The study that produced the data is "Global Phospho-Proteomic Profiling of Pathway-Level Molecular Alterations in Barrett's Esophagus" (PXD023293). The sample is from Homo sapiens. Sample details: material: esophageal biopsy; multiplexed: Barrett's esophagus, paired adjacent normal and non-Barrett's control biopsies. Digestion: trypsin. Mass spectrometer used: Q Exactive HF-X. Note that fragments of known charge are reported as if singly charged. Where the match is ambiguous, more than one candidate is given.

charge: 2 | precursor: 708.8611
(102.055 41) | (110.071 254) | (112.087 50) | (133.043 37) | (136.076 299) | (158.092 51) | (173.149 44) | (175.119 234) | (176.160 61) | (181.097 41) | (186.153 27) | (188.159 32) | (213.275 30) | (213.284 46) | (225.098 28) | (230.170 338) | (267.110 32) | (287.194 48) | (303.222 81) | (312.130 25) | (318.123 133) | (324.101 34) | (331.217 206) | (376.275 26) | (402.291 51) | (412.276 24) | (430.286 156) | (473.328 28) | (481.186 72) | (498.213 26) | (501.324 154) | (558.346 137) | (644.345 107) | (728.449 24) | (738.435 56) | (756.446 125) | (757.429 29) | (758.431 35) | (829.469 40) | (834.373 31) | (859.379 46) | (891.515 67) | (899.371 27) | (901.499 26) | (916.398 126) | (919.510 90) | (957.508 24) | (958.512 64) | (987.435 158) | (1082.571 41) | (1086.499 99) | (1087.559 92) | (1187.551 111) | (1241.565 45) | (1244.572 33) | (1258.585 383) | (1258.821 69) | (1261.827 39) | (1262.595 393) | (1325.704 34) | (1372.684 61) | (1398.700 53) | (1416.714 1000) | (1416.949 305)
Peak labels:
mz,ion
175.119,y(1)
498.213,y(3)
859.379,y(6)
916.398,y(7)
987.435,y(8)
1086.499,y(9)
331.217,b(1)
430.286,b(2)
501.324,b(3)
558.346,b(4)
756.446,b(6)
919.510,b(7)
1082.571,b(8)
158.092,y(1)-NH3
318.123,y(2)-NH3
481.186,y(3)-NH3
899.371,y(7)-NH3
412.276,b(2)-H2O
738.435,b(6)-H2O
901.499,b(7)-H2O
303.222,a(1)
402.291,a(2)
473.328,a(3)
728.449,a(6)
891.515,a(7)
1416.714,prec
112.087,imm(R-NH3)
133.043,imm(C(cam))
136.076,imm(Y)
230.170,intact tag
Proposed sequence: (tmt)-TVAGPTYYC(cam)R (0.99)
Formula: C60[13C]4H98N15[15N]O18S
Monoisotopic mass: 1415.7070 Da
Intensity explained: 59%
Bonds covered: 8 of 9
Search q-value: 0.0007
Source protein: Protein FAM83H (FAM83H, Q6ZRV2)
Residues: 210-219
Organism: Homo sapiens
Neutral mass: 1415.708 Da